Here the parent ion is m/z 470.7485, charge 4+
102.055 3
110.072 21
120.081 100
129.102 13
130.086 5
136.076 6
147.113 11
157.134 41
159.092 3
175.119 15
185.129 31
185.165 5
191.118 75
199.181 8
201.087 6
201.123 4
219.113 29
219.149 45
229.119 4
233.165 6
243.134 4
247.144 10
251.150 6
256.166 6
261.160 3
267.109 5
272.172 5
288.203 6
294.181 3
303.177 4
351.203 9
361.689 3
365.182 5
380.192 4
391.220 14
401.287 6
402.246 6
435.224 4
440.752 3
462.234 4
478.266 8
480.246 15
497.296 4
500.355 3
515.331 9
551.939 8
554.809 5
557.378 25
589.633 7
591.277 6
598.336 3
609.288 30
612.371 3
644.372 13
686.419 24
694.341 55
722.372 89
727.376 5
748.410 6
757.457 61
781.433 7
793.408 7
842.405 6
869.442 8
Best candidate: LLHEC(triox)KDLVHELVQR (likely)
Fragment ions: 110.07 -> imm. H, 175.12 -> y(1), 391.22 -> y(6)++, 644.37 -> y(5), 247.14 -> b(4)++, 515.33 -> y(4), 551.94 -> y(13)+++, 199.18 -> a(2), 781.43 -> y(6), 589.63 -> y(14)+++, 402.25 -> y(3), 554.81 -> y(9)++, 303.18 -> y(2), 497.30 -> y(8)++, 102.06 -> imm. E, 440.75 -> y(7)++

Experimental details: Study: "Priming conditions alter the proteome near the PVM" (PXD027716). The sample under study is from Mus musculus. Sample details: strain: T. gondii ME49 expressing GFP and luciferase; material: bone marrow-derived dendritic cells; treatment: Toxoplasma gondii infection; time: 2 h post-infection. Digestion: trypsin. Fragmentation: HCD; instrument: Q Exactive HF.